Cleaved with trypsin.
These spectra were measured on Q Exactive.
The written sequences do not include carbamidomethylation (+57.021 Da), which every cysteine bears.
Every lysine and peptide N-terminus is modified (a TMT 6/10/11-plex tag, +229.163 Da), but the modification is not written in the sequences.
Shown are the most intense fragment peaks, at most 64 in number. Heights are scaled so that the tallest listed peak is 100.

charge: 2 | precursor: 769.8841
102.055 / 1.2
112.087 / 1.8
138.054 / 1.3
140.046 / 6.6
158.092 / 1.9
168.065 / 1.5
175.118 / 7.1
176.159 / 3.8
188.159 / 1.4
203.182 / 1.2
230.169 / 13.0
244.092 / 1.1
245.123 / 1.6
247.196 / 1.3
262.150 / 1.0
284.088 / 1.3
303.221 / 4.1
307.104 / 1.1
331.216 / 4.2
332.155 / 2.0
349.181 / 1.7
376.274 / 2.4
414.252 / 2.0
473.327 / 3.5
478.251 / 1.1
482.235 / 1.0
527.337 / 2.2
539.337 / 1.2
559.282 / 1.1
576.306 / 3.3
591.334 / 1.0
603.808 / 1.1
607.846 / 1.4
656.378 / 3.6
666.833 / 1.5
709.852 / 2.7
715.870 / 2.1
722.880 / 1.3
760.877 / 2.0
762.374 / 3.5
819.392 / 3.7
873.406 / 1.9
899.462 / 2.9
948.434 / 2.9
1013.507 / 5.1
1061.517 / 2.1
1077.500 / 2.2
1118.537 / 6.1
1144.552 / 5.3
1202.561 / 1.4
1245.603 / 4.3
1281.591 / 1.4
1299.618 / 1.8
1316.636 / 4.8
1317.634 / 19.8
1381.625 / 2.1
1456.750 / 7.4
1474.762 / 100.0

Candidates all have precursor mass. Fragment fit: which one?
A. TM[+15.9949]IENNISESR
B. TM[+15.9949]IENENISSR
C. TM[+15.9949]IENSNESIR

Candidate B, TM[+15.9949]IENENISSR.

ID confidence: 99%
Peak identities:
| m/z | ion |
|---|---|
| 230.169 | whole tag |
| 175.118 | y(1) |
| 1144.552 | y(10)-CH4SO |
| 1013.507 | b(7)-CH4SO |
| 331.216 | b(1) |
| 303.221 | a(1) |
| 819.392 | y(7) |
| 656.378 | b(4)-CH4SO |
| 576.306 | y(5) |
| 899.462 | b(6)-CH4SO |
| 948.434 | y(8) |
| 527.337 | b(3)-CH4SO |
| 1077.500 | b(7) |
| 1061.517 | y(9) |
| 414.252 | b(2)-CH4SO |
| 760.877 | p-H2O++ |
| 332.155 | y(3)-NH3 |
| 158.092 | y(1)-NH3 |
| 112.087 | R-NH3 immonium |
| 349.181 | y(3) |
| 245.123 | y(2)-NH3 |
| 102.055 | E immonium |
| 559.282 | y(5)-NH3 |
| 478.251 | b(2) |
| 591.334 | b(3) |
| 262.150 | y(2) |